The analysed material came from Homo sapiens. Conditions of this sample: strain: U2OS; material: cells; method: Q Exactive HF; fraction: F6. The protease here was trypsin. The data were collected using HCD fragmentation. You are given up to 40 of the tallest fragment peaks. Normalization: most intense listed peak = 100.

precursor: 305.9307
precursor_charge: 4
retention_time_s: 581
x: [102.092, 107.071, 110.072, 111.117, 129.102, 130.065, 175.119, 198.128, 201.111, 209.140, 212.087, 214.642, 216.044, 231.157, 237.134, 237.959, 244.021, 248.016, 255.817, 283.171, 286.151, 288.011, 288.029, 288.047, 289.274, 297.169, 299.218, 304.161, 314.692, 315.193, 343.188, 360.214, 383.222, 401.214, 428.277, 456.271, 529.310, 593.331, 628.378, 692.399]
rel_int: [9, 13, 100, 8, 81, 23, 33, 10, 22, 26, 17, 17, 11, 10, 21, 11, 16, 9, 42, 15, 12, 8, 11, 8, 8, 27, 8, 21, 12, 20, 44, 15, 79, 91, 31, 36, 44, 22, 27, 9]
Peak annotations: 175.119 = y1 +R, 304.161 = y2 +E, 401.214 = y3 +P, 201.111 = y3^2, 529.310 = y4 +K, 628.378 = y5 +V, 314.692 = y5^2, 383.222 = y6^2 +H, 255.817 = y6^3, 343.188 = b2 +RW, 456.271 = b3 +I, 593.331 = b4 +H, 297.169 = b4^2, 692.399 = b5 +V, 286.151 = y2-H2O, 315.193 = a2, 428.277 = a3, 209.140 = internal HV-CO, 237.134 = internal HV, 110.072 = imm H
Plausible peptides:
1) RWIHVKPER [high, 99%]
Modified residues: none
Calculated mass: 1219.6938 Da
Precursor mass error: -0.1 ppm
Matched intensity: 70%
Protein's organism: Homo sapiens